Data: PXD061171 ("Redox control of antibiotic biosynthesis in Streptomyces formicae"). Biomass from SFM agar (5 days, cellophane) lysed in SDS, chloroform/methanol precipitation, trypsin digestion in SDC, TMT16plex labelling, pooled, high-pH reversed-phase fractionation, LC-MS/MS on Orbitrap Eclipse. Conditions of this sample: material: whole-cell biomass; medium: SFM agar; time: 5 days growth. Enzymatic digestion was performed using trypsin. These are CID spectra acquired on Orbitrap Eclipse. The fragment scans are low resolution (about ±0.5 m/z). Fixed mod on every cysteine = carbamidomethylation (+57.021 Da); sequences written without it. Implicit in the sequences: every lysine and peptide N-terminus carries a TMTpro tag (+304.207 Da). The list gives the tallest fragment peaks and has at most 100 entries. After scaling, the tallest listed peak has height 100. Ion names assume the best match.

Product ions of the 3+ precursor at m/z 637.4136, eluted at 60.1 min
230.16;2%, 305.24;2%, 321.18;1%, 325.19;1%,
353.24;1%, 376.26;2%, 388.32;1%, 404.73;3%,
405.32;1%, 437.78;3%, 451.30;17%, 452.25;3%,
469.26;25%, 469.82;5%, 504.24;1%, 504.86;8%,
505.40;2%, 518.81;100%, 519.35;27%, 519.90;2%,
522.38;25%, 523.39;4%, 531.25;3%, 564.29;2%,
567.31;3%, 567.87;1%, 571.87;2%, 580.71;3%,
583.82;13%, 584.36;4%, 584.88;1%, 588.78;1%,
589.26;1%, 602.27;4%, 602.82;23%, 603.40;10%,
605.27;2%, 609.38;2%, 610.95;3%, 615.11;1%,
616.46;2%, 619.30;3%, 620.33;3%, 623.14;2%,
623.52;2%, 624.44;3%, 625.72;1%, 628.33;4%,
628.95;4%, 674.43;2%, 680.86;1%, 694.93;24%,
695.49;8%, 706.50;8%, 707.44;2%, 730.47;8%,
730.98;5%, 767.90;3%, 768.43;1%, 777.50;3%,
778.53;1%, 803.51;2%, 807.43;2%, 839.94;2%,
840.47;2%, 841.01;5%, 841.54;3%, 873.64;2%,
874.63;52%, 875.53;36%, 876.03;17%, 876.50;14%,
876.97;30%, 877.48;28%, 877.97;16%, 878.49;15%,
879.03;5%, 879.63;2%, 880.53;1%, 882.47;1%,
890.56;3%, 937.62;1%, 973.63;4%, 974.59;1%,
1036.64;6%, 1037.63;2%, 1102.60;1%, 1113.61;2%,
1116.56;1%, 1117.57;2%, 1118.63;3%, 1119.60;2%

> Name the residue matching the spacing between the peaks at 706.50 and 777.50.
A gap of 71.00 fits alanine (A), residue mass 71.04.

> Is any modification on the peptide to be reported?
Modifications to report: none.

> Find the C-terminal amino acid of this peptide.
Lysine, i.e. K.

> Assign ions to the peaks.
451.30 = y1 +K | 522.38 = y2 +A | 706.50 = y4 +AI | 777.50 = y5 +A | 874.63 = y6 +P | 437.78 = y6++ | 973.63 = y7 +V | 376.26 = b1 +A | 469.26 = b3++ +KE | 1036.64 = b4 +V | 518.81 = b4++ | 567.31 = b5++ +P | 602.82 = b6++ +A | 694.93 = b8++ +AI | 730.47 = b9++ +A | 505.40 = y2-NH3 | 452.25 = y1 13C | 523.39 = y2 13C | 707.44 = y4 13C | 778.53 = y5 13C | 875.53 = y6 13C | 974.59 = y7 13C | 1037.63 = b4 13C

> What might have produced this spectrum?
AKEVPAAIAK
Certainty: 0.99
Also possible: none